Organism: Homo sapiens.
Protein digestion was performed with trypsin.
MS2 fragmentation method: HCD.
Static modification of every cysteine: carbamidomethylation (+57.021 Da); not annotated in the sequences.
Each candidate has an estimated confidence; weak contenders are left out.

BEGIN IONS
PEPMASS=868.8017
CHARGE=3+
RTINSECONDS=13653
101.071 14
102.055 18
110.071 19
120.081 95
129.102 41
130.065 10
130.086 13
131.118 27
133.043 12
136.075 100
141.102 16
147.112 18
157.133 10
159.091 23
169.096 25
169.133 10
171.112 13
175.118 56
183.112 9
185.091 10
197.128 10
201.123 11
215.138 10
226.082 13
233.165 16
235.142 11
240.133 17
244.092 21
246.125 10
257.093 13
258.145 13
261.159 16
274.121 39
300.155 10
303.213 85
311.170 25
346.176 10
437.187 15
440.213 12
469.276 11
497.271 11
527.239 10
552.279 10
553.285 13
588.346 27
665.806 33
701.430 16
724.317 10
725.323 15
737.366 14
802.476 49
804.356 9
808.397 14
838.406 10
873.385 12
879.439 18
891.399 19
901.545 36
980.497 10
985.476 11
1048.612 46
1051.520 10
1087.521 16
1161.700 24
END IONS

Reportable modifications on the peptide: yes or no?
Negative.

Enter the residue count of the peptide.
A total of 24 residues.

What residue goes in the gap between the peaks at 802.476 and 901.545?
Gap: 99.069 | Match: valine (V) | Residue mass: 99.068

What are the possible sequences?
- APASGICFSPVNELLFVTIGLDKR - 0.99

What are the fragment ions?
  120.081 immonium F
  303.213 y2
  175.118 y1
  802.476 y7
  1048.612 y9
  274.121 internal-IC
  901.545 y8
  588.346 y5
  311.170 internal-PVN
  169.096 b2
  1161.700 y10
  244.092 internal-NE
  891.399 b9
  102.055 immonium E
  240.133 b3
  261.159 internal-LF
  141.102 a2
  1087.521 b11
  233.165 internal-LF-CO
  701.430 y6
  171.112 internal-GI
  258.145 internal-SGI
  226.082 internal-NE-H2O
  440.213 internal-PVNE
  133.043 immonium C(cam)
  873.385 b9-H2O
  201.123 internal-VT
  469.276 a6
  497.271 b6
  185.091 internal-SP
  197.128 internal-PV
  215.138 internal-TI
  169.133 internal-PV-CO
  246.125 internal-IC-CO
  183.112 internal-VT-H2O